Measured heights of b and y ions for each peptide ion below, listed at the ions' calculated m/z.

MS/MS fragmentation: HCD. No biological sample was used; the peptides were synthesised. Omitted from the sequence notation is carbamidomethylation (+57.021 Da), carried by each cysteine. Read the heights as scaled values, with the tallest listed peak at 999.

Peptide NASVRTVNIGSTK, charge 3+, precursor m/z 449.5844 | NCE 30
147.11   170 (y1) / 186.09   120 (b2) / 248.16   120 (y2) /
335.19   110 (y3) / 392.21   370 (y4) / 488.28   80 (y9++) /
505.30   100 (y5) / 537.82   230 (y10++) / 581.33   999 (y11++) /
616.85   410 (y12++) / 619.34   160 (y6) / 728.40   60 (b7) /
819.46   30 (y8) / 842.45   20 (b8)

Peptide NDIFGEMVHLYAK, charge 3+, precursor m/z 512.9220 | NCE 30
147.11   180 (y1) / 218.15   140 (y2) / 230.08   749 (b2) /
316.18   50 (y5++) / 343.16   340 (b3) / 365.72   40 (y6++) /
381.21   190 (y3) / 431.24   120 (y7++) / 494.30   180 (y4) /
495.76   120 (y8++) / 524.27   799 (y9++) / 597.80   999 (y10++) /
631.36   440 (y5) / 654.34   110 (y11++) / 711.86   20 (y12++) /
730.42   260 (y6) / 861.47   250 (y7) / 990.51   100 (y8) /
1047.53   370 (y9) / 1194.60   110 (y10)

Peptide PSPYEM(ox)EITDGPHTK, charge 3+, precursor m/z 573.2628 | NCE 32
147.11   100 (y1) / 185.09   390 (b2) / 248.16   110 (y2) /
270.15   90 (y5++) / 282.14   20 (b3) / 327.66   10 (y6++) /
378.19   60 (y7++) / 385.22   90 (y3) / 434.73   20 (y8++) /
445.21   150 (b4) / 482.27   100 (y4) / 539.29   549 (y5) /
572.77   20 (y10++) / 574.25   240 (b5) / 654.32   320 (y6) /
718.82   30 (y12++) / 721.29   130 (b6) / 755.37   999 (y7) /
767.35   180 (y13++) / 786.34   80 (b14++) / 850.33   310 (b7) /
868.45   190 (y8) / 963.41   30 (b8) / 997.49   100 (y9) /
1144.53   30 (y10) / 1273.57   30 (y11)

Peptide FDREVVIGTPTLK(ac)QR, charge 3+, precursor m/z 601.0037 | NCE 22
175.12   20 (y1) / 293.69   10 (y4++) / 303.18   40 (y2) /
373.70   40 (b6++) / 392.74   999 (y6++) / 430.24   50 (b7++) /
443.26   80 (y7++) / 458.75   50 (b8++) / 471.77   30 (y8++) /
473.28   90 (y3) / 509.27   160 (b9++) / 528.31   30 (y9++) /
557.80   10 (b10++) / 586.37   80 (y4) / 608.32   20 (b11++) /
647.31   40 (b5) / 687.41   100 (y5) / 746.38   240 (b6) /
784.47   759 (y6) / 859.47   150 (b7) / 885.52   40 (y7) /
916.49   130 (b8) / 942.54   130 (y8) / 1017.54   360 (b9) /
1055.62   10 (y9)

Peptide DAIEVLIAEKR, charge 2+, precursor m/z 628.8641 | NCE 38
175.12   440 (y1) / 187.07   260 (b2) / 300.16   300 (b3) /
303.21   450 (y2) / 365.23   20 (y6++) / 414.77   60 (y7++) /
429.20   270 (b4) / 432.26   90 (y3) / 479.29   20 (y8++) /
503.29   450 (y4) / 528.27   160 (b5) / 535.83   20 (y9++) /
616.38   689 (y5) / 641.35   40 (b6) / 729.46   999 (y6) /
828.53   839 (y7) / 957.57   949 (y8) / 1070.66   110 (y9)

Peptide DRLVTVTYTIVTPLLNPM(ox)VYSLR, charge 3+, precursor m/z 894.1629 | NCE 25
175.12   60 (y1) / 375.24   30 (y3) / 441.23   200 (y7++) /
484.29   40 (b4) / 525.28   180 (b9++) / 538.30   60 (y4) /
581.83   230 (b10++) / 631.36   290 (b11++) / 659.86   649 (y11++) /
681.89   529 (b12++) / 684.40   70 (b6) / 710.39   190 (y12++) /
730.41   70 (b13++) / 785.45   60 (b7) / 786.95   70 (b14++) /
843.50   40 (b15++) / 881.45   579 (y7) / 900.52   20 (b16++) /
948.51   80 (b8) / 995.50   480 (y8) / 1049.56   190 (b9) /
1108.58   140 (y9) / 1148.63   50 (y20++) / 1162.65   260 (b10) /
1221.67   50 (y10) / 1261.72   290 (b11) / 1318.72   999 (y11) /
1362.76   490 (b12) / 1419.77   320 (y12) / 1518.83   90 (y13) /
1685.98   30 (b15) / 1800.03   30 (b16)

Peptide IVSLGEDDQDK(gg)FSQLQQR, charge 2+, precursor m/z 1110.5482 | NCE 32
175.12   220 (y1) / 213.16   350 (b2) / 300.19   350 (b3) /
303.18   300 (y2) / 431.24   509 (y3) / 544.32   430 (y4) /
599.34   20 (b6) / 672.38   330 (y5) / 714.37   30 (b7) /
759.41   999 (y6) / 811.38   60 (y12++) / 829.39   30 (b8) /
875.90   40 (y13++) / 904.41   140 (y14++) / 906.48   889 (y7) /
960.96   90 (y15++) / 1004.47   150 (y16++) / 1054.01   50 (y17++) /
1072.48   40 (b10) / 1148.62   599 (y8) / 1263.64   410 (y9) /
1314.62   60 (b11) / 1391.70   320 (y10) / 1506.73   250 (y11) /
1621.76   240 (y12) / 1750.80   90 (y13) / 1807.82   300 (y14)

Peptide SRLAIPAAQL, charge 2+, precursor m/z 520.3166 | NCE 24
132.10   50 (y1) / 244.14   10 (b2) / 260.16   180 (y2) /
319.70   90 (b6++) / 331.20   50 (y3) / 355.22   140 (b7++) /
390.74   509 (b8++) / 428.26   40 (b4) / 454.77   220 (b9++) /
499.29   440 (y5) / 541.35   999 (b5) / 612.37   20 (y6) /
638.40   10 (b6) / 709.44   440 (b7) / 780.47   569 (b8) /
908.53   140 (b9)

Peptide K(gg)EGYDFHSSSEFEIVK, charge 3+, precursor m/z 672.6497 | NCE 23
147.11   140 (y1) / 246.18   80 (y2) / 359.27   50 (y3) /
372.19   240 (b2) / 429.21   30 (b3) / 496.22   330 (b7++) /
539.73   220 (b8++) / 581.79   140 (y10++) / 583.25   50 (b9++) /
592.27   30 (b4) / 626.77   20 (b10++) / 655.32   999 (y11++) /
691.29   70 (b11++) / 707.30   569 (b5) / 712.84   80 (y12++) /
764.42   40 (y6) / 764.82   30 (b12++) / 794.37   40 (y13++) /
822.88   869 (y14++) / 829.34   280 (b13++) / 851.45   70 (y7) /
854.37   150 (b6) / 885.88   200 (b14++) / 887.40   210 (y15++) /
935.42   90 (b15++) / 938.48   170 (y8) / 1025.52   420 (y9)

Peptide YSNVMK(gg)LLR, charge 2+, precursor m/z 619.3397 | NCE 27
175.12   200 (y1) / 251.10   150 (b2) / 288.20   160 (y2) /
365.15   260 (b3) / 387.74   50 (y5++) / 401.29   180 (y3) /
437.27   40 (y6++) / 464.21   150 (b4) / 494.29   220 (y7++) /
537.81   220 (y8++) / 595.25   40 (b5) / 643.42   310 (y4) /
774.47   999 (y5) / 837.39   60 (b6) / 873.53   320 (y6) /
950.48   70 (b7) / 987.58   350 (y7) / 1063.56   70 (b8) /
1074.61   190 (y8)

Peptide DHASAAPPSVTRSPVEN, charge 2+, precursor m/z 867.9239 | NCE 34
133.06   10 (y1) / 253.09   999 (b2) / 324.13   609 (b3) /
411.16   250 (b4) / 458.22   20 (y4) / 482.20   340 (b5) /
543.28   20 (y10++) / 545.26   10 (y5) / 553.24   519 (b6) /
591.81   100 (y11++) / 650.29   10 (b7) / 701.36   20 (y6) /
802.41   40 (y7) / 901.47   20 (y8) / 988.51   30 (y9) /
1085.56   110 (y10) / 1182.61   759 (y11) / 1253.65   150 (y12) /
1324.69   60 (y13) / 1411.72   70 (y14) / 1482.75   40 (y15)